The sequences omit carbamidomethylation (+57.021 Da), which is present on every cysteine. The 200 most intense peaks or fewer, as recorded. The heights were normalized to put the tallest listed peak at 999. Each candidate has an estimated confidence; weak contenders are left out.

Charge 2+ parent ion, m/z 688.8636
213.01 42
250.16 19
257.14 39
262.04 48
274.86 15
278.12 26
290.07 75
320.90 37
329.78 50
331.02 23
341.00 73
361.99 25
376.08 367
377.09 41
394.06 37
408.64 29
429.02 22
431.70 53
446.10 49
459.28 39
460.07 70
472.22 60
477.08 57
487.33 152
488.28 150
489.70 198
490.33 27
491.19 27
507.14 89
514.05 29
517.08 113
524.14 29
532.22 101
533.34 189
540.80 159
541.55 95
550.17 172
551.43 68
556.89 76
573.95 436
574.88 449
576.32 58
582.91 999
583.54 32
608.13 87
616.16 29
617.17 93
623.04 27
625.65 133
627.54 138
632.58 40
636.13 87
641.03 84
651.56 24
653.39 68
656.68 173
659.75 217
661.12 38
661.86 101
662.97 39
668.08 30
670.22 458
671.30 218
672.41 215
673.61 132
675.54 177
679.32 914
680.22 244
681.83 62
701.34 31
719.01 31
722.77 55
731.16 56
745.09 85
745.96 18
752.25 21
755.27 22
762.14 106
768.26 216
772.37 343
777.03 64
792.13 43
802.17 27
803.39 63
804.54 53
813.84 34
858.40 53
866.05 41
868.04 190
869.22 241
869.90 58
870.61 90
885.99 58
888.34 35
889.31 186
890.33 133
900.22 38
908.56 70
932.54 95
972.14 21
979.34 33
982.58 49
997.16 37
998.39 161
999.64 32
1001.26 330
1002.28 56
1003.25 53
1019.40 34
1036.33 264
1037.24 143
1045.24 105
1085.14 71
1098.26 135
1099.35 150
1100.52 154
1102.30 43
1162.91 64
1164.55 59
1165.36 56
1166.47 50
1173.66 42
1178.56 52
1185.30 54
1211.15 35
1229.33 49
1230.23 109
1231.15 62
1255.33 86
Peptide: LVQM[Oxidation]SGQQITQK, 0.99
Modifications: oxidation on M4
Elemental formula: C57H101N17O20S
Calculated monoisotopic mass: 1375.7130 Da
Mass error: -0.2 ppm
Bond coverage: 9 of 11
Precursor neutral mass: 1375.713 Da
Peak annotations:
y(10) 2+	582.91
b(5)	574.88
y(3)	376.08
b(9)	1001.26
y(9)	1036.33
y(8)	889.31
y(9) 13C	1037.24
y(8) 13C	890.33
y(5)	617.17
y(6)	745.09
b(3)	341.00
a(4)	460.07
y(10)	1164.55
b(9) 13C	1002.28
b(10)	1102.30
b(2)	213.01
y(3) 13C	377.09
b(8)	888.34
y(6) 13C	745.96
y(2)	274.86

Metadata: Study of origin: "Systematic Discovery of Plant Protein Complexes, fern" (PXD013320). Sample source (organism): Ceratopteris richardii. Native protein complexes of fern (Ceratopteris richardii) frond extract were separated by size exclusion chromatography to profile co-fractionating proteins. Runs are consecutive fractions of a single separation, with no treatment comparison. The sample: run type: fraction series; material: frond extract; extract: native extract, size exclusion chromatography. The protease here was trypsin. Analysis was carried out on Orbitrap Fusion. Fragments were measured at unit resolution, so match them within 0.5 m/z.